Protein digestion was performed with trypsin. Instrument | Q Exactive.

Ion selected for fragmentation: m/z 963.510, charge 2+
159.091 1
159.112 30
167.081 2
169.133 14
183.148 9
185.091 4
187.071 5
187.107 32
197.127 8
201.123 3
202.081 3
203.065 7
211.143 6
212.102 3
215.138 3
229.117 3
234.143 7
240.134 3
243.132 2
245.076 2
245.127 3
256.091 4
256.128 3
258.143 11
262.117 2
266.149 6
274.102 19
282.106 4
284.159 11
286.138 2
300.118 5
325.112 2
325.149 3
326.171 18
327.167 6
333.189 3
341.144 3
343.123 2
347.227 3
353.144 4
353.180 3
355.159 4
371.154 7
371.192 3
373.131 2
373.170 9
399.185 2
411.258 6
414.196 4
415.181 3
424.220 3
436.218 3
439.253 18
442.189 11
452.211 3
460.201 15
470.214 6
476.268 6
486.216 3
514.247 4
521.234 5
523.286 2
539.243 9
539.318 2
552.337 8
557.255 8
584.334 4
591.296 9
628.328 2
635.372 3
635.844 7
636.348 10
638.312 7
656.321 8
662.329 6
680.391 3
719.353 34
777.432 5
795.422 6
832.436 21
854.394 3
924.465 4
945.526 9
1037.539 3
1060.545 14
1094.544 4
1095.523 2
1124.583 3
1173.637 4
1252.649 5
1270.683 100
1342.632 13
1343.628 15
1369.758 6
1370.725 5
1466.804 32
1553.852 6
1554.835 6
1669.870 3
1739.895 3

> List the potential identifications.
SVADSPVPIDIIGADELSK
Estimated probability: 99%

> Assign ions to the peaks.
159.112 (a2) | 167.081 (internal SP-H2O) | 169.133 (internal PV-CO) | 183.148 (internal PI-CO) | 185.091 (internal SP) | 187.071 (internal AD) | 187.107 (b2) | 197.127 (internal PV) | 201.123 (internal LS) | 203.065 (internal DS) | 211.143 (internal PI) | 215.138 (internal EL-CO) | 229.117 (internal ID) | 234.143 (y2) | 240.134 (b3-H2O) | 243.132 (internal EL) | 245.076 (internal DE) | 256.091 (internal ADS-H2O) | 258.143 (b3) | 266.149 (internal SPV-H2O) | 274.102 (internal ADS) | 282.106 (internal DSP-H2O) | 284.159 (internal SPV) | 286.138 (internal VAD) | 300.118 (internal DSP) | 326.171 (internal PID) | 347.227 (y3) | 355.159 (b4-H2O) | 371.154 (internal ADSP) | 373.131 (internal GADE) | 373.170 (b4) | 399.185 (internal DSPV) | 439.253 (internal PIDI) | 442.189 (b5-H2O) | 460.201 (b5) | 476.268 (y4) | 539.243 (b6-H2O) | 552.337 (internal PIDII) | 557.255 (b6) | 591.296 (y5) | 628.328 (a7) | 635.372 (internal PVPIDI) | 635.844 (y12 2+) | 636.348 (y12 2+ iso1) | 638.312 (b7-H2O) | 656.321 (b7) | 662.329 (y6) | 719.353 (y7) | 832.436 (y8) | 945.526 (y9) | 1060.545 (y10) | 1173.637 (y11) | 1270.683 (y12) | 1369.758 (y13) | 1466.804 (y14) | 1739.895 (y17)

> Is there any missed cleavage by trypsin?
There are none.